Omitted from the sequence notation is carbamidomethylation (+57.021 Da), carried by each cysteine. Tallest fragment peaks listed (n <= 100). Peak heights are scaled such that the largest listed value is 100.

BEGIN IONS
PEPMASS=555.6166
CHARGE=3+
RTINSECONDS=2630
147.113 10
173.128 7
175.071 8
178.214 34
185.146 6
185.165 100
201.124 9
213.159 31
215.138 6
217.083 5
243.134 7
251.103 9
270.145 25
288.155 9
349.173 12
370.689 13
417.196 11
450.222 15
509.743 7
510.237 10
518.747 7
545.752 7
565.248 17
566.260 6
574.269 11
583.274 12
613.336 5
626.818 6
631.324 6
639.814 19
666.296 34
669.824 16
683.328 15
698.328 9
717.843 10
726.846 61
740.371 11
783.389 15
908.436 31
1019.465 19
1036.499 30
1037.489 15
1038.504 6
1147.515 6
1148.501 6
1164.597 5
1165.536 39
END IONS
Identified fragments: y(1) (147.113); y(3) (349.173); y(4) (450.222); y(5) (565.248); y(6) (666.296); y(7) (908.436); y(8) (1036.499); y(8)++ (518.747); y(9) (1165.536); y(9)++ (583.274); y(10)++ (639.814); y(11)++ (683.328); y(12)++ (726.846); y(13)++ (783.389); b(2) (213.159); y(8)-NH3 (1019.465); y(8)-H2O++ (509.743); y(8)-NH3++ (510.237); y(9)-NH3 (1148.501); y(9)-H2O++ (574.269); y(12)-H2O++ (717.843); a(2) (185.165); int(IS-CO) (173.128); int(SS) (175.071); int(IS) (201.124); int(IE-CO) (215.138); int(TD) (217.083); int(IE) (243.134); int(ISS-H2O) (270.145); int(ISS) (288.155); int(SSIE) (417.196); int(IEQK[GG]) (613.336)
Proposed peptide: VISSIEQK[GG]TDTSDK (firm)
Modifications: a diglycine remnant of ubiquitin on K8; Chemical formula: C68H117N19O29; Monoisotopic mass: 1663.8265 Da; Explained intensity: 80%; Cleavages seen: 12 of 13; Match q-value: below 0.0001; Precursor neutral mass: 1663.828 Da; Order not fixed by the main ion series: S12-D13

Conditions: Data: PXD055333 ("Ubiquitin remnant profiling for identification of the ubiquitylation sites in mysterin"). The sample material stems from Homo sapiens. Sample conditions: strain: HEK293T; material: cells; genotype: mysterin wild type overexpression; extract: K-ε-GG ubiquitin remnant peptide enrichment. Digestion: trypsin. Recorded with HCD fragmentation (instrument: Orbitrap Fusion Lumos).